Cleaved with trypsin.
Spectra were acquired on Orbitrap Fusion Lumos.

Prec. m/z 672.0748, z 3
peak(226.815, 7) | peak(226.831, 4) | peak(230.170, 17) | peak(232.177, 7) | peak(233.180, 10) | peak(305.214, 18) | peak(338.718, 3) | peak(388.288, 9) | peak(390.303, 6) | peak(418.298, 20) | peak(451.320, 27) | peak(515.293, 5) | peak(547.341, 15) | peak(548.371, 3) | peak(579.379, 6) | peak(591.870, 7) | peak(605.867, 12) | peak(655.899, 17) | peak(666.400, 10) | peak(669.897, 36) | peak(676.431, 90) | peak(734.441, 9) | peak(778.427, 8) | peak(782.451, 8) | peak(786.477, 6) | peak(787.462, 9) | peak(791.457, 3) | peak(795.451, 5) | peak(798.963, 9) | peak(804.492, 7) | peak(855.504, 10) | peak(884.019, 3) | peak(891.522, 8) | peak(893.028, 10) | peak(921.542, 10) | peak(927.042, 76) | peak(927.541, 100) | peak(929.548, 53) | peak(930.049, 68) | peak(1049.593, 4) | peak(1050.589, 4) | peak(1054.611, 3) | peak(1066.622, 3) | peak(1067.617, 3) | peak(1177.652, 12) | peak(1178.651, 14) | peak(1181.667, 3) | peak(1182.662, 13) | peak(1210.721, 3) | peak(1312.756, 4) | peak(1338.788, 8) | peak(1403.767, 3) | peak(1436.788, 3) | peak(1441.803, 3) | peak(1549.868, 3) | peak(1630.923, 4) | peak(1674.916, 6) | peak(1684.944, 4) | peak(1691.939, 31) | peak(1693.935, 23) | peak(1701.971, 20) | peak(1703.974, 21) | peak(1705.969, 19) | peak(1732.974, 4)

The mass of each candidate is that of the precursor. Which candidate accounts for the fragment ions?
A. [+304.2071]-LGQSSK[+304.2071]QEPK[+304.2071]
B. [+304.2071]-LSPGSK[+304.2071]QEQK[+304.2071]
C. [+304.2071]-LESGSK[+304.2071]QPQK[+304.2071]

C, [+304.2071]-LESGSK[+304.2071]QPQK[+304.2071]. In terms of matched b and y ions, the counts are 5 for A, 5 for B and 15 for C.

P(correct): 0.99
Fragment ions:
305.214	intact tag
338.718	y3++
390.303	a1+
418.298	b1+
451.320	y1+
547.341	b2+
579.379	y2+
605.867	b6++
666.400	precursor-NH3+++
669.897	b7++
676.431	y3+
734.441	y8++
778.427	b5+
782.451	b9++
786.477	y4-H2O+
787.462	y4-NH3+
798.963	y9++
804.492	y4+
1210.721	b6+
1338.788	b7+